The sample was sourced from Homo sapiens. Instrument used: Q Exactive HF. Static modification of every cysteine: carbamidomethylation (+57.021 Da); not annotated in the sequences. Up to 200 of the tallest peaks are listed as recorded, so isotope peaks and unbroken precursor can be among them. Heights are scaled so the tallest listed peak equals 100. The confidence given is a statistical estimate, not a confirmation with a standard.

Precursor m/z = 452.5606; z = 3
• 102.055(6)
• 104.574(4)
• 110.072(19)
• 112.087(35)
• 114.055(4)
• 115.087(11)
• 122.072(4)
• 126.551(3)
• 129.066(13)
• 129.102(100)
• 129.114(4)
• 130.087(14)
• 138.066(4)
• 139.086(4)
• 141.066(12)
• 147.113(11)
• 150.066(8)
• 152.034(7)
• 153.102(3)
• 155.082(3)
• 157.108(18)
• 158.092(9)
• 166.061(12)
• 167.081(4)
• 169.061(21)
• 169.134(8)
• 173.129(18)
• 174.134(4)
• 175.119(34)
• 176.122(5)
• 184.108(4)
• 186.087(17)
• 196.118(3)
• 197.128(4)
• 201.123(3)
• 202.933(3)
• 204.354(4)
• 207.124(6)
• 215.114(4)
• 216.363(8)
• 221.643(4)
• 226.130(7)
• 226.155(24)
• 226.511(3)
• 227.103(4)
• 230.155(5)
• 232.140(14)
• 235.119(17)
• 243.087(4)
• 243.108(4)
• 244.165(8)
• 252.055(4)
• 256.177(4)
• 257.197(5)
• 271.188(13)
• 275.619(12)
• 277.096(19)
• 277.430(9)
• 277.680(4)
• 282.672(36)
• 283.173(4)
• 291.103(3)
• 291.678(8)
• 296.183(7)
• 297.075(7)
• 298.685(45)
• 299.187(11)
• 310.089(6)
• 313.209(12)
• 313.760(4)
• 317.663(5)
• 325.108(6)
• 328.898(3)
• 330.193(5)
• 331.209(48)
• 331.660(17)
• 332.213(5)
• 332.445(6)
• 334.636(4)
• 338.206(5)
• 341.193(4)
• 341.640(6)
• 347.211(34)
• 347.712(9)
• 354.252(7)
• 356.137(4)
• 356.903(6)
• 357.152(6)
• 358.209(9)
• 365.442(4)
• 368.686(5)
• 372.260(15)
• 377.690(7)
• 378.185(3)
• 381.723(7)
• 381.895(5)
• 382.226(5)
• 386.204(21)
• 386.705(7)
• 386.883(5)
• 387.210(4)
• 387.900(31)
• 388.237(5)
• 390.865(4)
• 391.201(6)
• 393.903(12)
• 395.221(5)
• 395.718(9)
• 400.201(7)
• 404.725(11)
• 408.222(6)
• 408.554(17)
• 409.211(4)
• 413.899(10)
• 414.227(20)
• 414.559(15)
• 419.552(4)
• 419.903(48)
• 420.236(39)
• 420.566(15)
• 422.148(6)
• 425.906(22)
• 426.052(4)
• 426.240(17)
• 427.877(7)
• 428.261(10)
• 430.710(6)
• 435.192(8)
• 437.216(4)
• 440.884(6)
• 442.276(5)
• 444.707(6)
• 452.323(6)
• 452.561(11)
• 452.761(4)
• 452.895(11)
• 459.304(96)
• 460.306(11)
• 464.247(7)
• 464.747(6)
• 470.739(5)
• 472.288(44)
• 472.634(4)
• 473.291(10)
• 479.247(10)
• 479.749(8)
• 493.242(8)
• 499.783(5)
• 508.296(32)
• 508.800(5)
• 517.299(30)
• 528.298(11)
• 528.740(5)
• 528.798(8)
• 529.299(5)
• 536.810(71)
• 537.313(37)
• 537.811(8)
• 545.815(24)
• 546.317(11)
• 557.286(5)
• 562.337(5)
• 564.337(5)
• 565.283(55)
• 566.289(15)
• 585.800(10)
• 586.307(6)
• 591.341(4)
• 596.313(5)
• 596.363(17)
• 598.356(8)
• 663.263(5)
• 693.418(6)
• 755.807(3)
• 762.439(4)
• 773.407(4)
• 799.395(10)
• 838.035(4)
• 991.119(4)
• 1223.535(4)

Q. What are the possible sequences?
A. GQGPRS(+79.97)PHKVGR
How sure: 0.99

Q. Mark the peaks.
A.
  175.119 y1
  232.140 y2
  331.209 y3
  459.304 y4
  230.155 y4 2+
  596.363 y5
  298.685 y5 2+
  693.418 y6
  347.211 y6 2+
  430.710 y7 2+
  557.286 y9 2+
  585.800 y10 2+
  390.865 y10 3+
  186.087 b2
  243.108 b3
  663.263 b6
  157.108 y1-H2O
  442.276 y4-NH3
  221.643 y4-NH3 2+
  762.439 y7-H3PO4
  381.723 y7-H3PO4 2+
  508.296 y9-H3PO4 2+
  536.810 y10-H3PO4 2+
  169.061 b2-NH3
  565.283 b6-H3PO4
  799.395 b8-H3PO4
  400.201 b8-H3PO4 2+
  464.247 b9-H3PO4 2+
  158.092 a2
  215.114 a3
  419.903 prec-H3PO4 3+
  452.561 prec 3+
  155.082 int(GP)
  207.124 int(PH-CO)
  235.119 int(PH)
  110.072 Imm-H
  112.087 Imm-R-NH3
  129.114 Imm-R
  176.122 y1 iso1
  299.187 y5 2+ iso1
  332.213 y3 iso1
  347.712 y6 2+ iso1
  382.226 y7-H3PO4 2+ iso1
  420.236 prec-H3PO4 3+ iso1
  420.566 prec-H3PO4 3+ iso2
  452.895 prec 3+ iso1
  460.306 y4 iso1
  464.747 b9-H3PO4 2+ iso1
  508.800 y9-H3PO4 2+ iso1
  537.313 y10-H3PO4 2+ iso1
  537.811 y10-H3PO4 2+ iso2
  566.289 b6-H3PO4 iso1
  586.307 y10 2+ iso1